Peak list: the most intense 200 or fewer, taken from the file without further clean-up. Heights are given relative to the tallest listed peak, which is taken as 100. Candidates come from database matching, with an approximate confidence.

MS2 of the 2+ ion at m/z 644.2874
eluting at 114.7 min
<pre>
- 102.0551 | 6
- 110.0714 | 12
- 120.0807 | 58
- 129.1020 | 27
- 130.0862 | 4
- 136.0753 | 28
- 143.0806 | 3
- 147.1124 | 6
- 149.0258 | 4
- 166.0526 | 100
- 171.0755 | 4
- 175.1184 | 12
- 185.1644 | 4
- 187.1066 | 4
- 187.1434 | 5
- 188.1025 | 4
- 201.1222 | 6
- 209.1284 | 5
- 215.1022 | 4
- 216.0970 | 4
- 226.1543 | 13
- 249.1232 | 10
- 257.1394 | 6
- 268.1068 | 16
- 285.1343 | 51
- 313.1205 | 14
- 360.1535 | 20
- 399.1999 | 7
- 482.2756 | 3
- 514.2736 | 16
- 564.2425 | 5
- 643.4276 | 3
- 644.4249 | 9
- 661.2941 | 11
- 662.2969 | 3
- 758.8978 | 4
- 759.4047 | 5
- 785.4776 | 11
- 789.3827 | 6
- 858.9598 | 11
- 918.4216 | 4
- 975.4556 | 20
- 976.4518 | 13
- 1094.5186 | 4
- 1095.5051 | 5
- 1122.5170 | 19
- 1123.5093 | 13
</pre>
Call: KPPGFFDEGFM[Oxidation]
Confidence: 99%
Mods: oxidation on M11
Elemental formula: C61H82N12O17S
Calculated monoisotopic mass: 1286.5642 Da
Precursor mass error: -3.0 ppm
Explained intensity: 49%
Cleavages seen: 5 of 10
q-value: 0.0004
Species: Saccharomyces cerevisiae
Stretches of unproven order: K1-P2, P3-D7
Fragment ions:
- 166.0526: y1
- 313.1205: y2
- 226.1543: b2
- 789.3827: b7
- 918.4216: b8
- 975.4556: b9
- 1122.5170: b10
- 249.1232: y2-CH4SO
- 209.1284: b2-NH3
- 399.1999: PPGF internal
- 564.2425: PGFFD internal
- 661.2941: PPGFFD internal
- 102.0551: immonium E
- 120.0807: immonium F
- 662.2969: PPGFFD internal M+1
- 976.4518: b9 M+1

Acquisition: Organism of origin: Saccharomyces cerevisiae. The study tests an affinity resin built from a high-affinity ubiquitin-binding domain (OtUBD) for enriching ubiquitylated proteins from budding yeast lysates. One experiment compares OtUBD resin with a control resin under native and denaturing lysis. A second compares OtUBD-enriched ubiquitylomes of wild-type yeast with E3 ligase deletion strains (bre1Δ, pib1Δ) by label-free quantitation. Recorded for this sample: material: whole cell lysate, affinity pulldown eluate; medium: YPD; time: mid-exponential phase. Peptides were produced with trypsin as the protease. The instrument in this experiment was Q Exactive.